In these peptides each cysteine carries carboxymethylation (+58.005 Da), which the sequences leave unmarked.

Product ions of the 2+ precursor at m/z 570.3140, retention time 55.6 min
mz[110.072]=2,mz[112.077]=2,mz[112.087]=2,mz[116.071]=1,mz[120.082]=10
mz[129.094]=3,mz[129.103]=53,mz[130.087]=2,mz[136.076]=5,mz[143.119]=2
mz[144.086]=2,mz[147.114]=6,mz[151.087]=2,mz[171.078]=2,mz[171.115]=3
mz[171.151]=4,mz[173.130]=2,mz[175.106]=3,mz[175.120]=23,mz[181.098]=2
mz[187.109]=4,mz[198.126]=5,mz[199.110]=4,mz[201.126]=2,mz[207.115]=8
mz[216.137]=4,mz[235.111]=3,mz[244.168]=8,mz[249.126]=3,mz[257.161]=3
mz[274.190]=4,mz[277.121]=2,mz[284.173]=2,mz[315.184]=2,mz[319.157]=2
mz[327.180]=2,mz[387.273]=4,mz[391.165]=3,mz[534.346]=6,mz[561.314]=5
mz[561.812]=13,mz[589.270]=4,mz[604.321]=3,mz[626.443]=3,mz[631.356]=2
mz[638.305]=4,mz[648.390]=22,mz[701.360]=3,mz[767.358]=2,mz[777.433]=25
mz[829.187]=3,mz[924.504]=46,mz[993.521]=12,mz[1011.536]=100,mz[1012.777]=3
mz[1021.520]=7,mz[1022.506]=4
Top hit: KSFENFIVR, almost certain
PTMs: none
Elemental formula: C53H82N14O14
Theoretical neutral mass: 1138.6135 Da
Explained intensity: 67%
Backbone bonds with an ion: 8 of 8
Residues whose order the peaks leave open: none
Peak annotations:
Imm-R-NH3	112.087
Imm-F	120.082
y(1)	175.120
b(2)-H2O	198.126
b(2)-NH3	199.110
internal-SF-CO	207.115
b(2)	216.137
internal-SF	235.111
internal-FE-CO	249.126
y(2)-NH3	257.161
y(2)	274.190
internal-FE	277.121
y(3)	387.273
internal-FEN	391.165
y(4)	534.346
parent-H2O 2+	561.314
parent-NH3 2+	561.812
b(5)-NH3	589.270
y(5)	648.390
y(6)	777.433
y(7)	924.504
y(8)-H2O	993.521
y(8)	1011.536

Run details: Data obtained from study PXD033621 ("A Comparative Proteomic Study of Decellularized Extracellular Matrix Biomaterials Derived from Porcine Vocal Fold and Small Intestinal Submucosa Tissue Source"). In terms of species, the sample is from Sus scrofa. Experimental condition: material: small intestinal submucosa; treatment: decellularized (commercial). Proteins were digested with trypsin. The instrument was Orbitrap Fusion.